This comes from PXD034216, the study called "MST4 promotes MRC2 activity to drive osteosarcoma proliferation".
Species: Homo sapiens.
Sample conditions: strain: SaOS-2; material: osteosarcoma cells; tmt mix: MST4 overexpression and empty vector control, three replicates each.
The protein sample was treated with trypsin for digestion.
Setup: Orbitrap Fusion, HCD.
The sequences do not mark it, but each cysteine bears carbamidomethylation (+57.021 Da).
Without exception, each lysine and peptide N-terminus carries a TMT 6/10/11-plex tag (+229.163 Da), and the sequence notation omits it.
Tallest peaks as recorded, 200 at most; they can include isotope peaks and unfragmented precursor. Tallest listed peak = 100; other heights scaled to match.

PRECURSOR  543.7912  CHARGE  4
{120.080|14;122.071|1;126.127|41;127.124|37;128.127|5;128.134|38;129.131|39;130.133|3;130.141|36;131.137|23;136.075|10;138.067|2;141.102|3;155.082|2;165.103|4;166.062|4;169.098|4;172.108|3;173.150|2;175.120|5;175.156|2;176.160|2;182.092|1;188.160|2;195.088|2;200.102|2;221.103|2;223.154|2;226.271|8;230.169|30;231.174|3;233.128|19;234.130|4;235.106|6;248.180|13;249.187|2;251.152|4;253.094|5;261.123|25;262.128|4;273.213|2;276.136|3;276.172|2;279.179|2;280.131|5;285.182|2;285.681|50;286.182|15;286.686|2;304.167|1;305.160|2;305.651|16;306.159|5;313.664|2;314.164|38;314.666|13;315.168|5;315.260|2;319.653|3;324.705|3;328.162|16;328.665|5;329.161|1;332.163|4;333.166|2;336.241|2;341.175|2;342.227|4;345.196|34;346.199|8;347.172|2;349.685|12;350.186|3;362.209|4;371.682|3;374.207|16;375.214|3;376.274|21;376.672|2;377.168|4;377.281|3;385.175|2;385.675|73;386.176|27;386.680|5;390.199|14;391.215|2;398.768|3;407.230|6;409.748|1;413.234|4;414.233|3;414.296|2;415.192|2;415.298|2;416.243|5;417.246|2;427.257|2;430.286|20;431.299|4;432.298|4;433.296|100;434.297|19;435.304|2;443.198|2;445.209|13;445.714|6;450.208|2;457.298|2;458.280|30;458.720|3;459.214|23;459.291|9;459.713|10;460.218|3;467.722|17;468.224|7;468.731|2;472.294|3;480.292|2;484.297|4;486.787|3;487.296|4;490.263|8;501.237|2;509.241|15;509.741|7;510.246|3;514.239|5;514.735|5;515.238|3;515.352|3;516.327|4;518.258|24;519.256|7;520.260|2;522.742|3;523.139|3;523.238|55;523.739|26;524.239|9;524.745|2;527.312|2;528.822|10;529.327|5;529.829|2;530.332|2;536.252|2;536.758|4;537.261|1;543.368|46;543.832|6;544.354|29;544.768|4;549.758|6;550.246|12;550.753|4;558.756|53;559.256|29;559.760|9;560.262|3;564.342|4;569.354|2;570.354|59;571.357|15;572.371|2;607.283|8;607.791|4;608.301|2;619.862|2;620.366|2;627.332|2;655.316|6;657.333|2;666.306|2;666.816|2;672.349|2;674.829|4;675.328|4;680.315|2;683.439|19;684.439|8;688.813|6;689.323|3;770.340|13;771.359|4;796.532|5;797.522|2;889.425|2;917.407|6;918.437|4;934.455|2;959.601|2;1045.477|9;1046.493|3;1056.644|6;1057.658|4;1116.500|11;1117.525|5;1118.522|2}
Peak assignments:
immonium F 120.08
tag reporter 126.13
tag reporter 127.12
tag reporter 128.13
tag reporter 128.13
tag reporter 129.13
tag reporter 130.13
tag reporter 130.14
tag reporter 131.14
immonium Y 136.08
int AP-CO 141.10
int AP 169.10
int QA-CO 172.11
int HG 195.09
int QA 200.10
whole tag 230.17
whole tag iso1 231.17
int PY-CO 233.13
int PY-CO iso1 234.13
int HD 253.09
int PY 261.12
int PY iso1 262.13
y3^2+ 285.68
y3^2+ iso1 286.18
y3^2+ iso2 286.69
b3-NH3^2+ 319.65
b3^2+ 328.16
b3^2+ iso1 328.67
y4^2+ 342.23
int FQA 347.17
a1 362.21
int PYL 374.21
y1 376.27
b4-H2O^2+ 376.67
y1 iso1 377.28
b4^2+ 385.68
b4^2+ iso1 386.18
b4^2+ iso2 386.68
b1 390.20
y5^2+ 398.77
y2 433.30
y2 iso1 434.30
y2 iso2 435.30
b5-H2O^2+ 450.21
b5^2+ 459.21
b5^2+ iso1 459.71
int QAPY 460.22
y6^2+ 480.29
a2 490.26
b2-NH3 501.24
b6-H2O^2+ 514.24
b2 518.26
b6^2+ 523.24
b6^2+ iso1 523.74
b6^2+ iso2 524.24
b6^2+ iso3 524.75
y7^2+ 528.82
y7^2+ iso1 529.33
y7^2+ iso2 529.83
y7^2+ iso3 530.33
b7-H2O^2+ 549.76
b7-NH3^2+ 550.25
b7-NH3^2+ iso1 550.75
b7^2+ 558.76
b7^2+ iso1 559.26
b7^2+ iso2 559.76
b7^2+ iso3 560.26
y8^2+ 564.34
y3 570.35
y3 iso1 571.36
b8^2+ 607.28
b8^2+ iso1 607.79
y9-NH3^2+ 619.86
y9-NH3^2+ iso1 620.37
b3 655.32
y4 683.44
y4 iso1 684.44
b9^2+ 688.81
b4 770.34
b5 917.41
b6 1045.48
y7 1056.64
b7 1116.50
Putative peptide: CQHDFQAPYLLHGK
Assignment confidence: secure, 99%
Other possibilities: none close
Modifications: only the fixed ones; Molecular formula: C93[13C]8H152N24[15N]2O25S; Calculated mass: 2171.1352 Da; Precursor mass error: +0.2 ppm; Intensity explained: 66%; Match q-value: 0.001; Measured neutral mass: 2171.136 Da; Cleavage: one end was not made by the enzyme